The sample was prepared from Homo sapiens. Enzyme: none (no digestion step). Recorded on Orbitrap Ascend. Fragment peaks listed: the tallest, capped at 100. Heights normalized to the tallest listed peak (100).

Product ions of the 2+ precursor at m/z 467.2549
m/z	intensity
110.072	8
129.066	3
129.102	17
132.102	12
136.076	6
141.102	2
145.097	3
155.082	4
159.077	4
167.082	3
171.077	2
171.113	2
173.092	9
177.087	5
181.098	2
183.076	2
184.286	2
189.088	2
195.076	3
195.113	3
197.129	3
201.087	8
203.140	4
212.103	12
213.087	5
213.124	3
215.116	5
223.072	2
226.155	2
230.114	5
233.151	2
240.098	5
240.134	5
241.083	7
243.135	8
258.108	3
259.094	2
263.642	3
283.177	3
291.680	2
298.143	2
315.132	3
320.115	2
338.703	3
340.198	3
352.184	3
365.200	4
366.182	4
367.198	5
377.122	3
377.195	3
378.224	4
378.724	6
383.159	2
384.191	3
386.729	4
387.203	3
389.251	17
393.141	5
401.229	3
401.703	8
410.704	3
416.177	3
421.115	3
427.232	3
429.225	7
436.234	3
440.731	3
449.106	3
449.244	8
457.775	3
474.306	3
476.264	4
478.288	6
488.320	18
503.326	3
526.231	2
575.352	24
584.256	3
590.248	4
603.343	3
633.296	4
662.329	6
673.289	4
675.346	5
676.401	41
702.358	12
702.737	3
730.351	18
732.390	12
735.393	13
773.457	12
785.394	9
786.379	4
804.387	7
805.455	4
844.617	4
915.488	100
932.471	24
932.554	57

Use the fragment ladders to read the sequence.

The precursor has m/z 467.2549 and charge 2+, which gives a neutral mass of 932.495 Da.

y series, reading in from the C-terminus, initial value water plus a proton (19.018):
y1 132.102: +113.084 = L/I
y2 233.151: +101.049 = T
y3 389.251: +156.100 = R
y4 488.320: +99.069 = V
y5 575.352: +87.032 = S
y6 676.401: +101.049 = T
Last y ion to whole peptide (MH+): 257.10 = possibly A + W, or E + Q (order not shown)

So far the sequence reads [257.10]TSVRTL, with masses in place of the unread parts. Mass does not tell L from I, so L stands for either.

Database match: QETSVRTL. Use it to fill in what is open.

QE weighs 257.101, for the gap of 257.10.
Its calculated mass is 932.493 Da, and the precursor gives 932.495.

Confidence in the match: 99%
Marked peaks: 132.102 is y1, 230.114 is a2, 233.151 is y2, 240.098 is b2-18, 241.083 is b2-17, 258.108 is b2, 338.703 is y6^2, 389.251 is y3, 401.703 is b7^2, 488.320 is y4, 575.352 is y5, 676.401 is y6